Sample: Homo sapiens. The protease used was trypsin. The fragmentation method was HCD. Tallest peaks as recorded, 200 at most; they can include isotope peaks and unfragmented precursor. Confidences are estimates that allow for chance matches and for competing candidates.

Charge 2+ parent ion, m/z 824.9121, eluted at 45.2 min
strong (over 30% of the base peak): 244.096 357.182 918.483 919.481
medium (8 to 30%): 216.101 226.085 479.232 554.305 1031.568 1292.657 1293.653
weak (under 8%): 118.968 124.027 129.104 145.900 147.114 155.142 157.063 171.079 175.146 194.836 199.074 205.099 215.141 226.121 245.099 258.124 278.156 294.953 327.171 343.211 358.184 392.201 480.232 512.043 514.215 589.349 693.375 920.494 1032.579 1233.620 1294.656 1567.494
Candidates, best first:
  NEITC[+57.0215]LPQTISNMK [secure, 99%]
PTMs: carbamidomethylation on C5 | Molecular formula: C68H117N19O24S2 | Error: +8.3 ppm | Bonds covered: 9 of 13 | From protein: Leucine-rich repeat-containing protein 39 (LRRC39, Q96DD0) | Residues: 232-245 | Organism: Homo sapiens | Measured neutral mass: 1647.810 Da | Stretches of unproven order: N1-E2, T4-C5, P7-Q8, T9-I10
Interpreted peaks: 129.104 is y1-H2O+ | 147.114 is y1+ | 215.141 is internal IT | 216.101 is a2+ | 226.085 is b2-H2O+ | 226.121 is internal PQ | 244.096 is b2+ | 245.099 is b2+ isotope | 278.156 is y2+ | 327.171 is internal PQT | 357.182 is b3+ | 358.184 is b3+ isotope | 392.201 is y3+ | 479.232 is y4+ | 480.232 is y4+ isotope | 693.375 is y6+ | 918.483 is y8+ | 919.481 is y8+ isotope | 1031.568 is y9+ | 1032.579 is y9+ isotope | 1292.657 is y11+ | 1293.653 is y11+ isotope | 1294.656 is y11+ 2nd isotope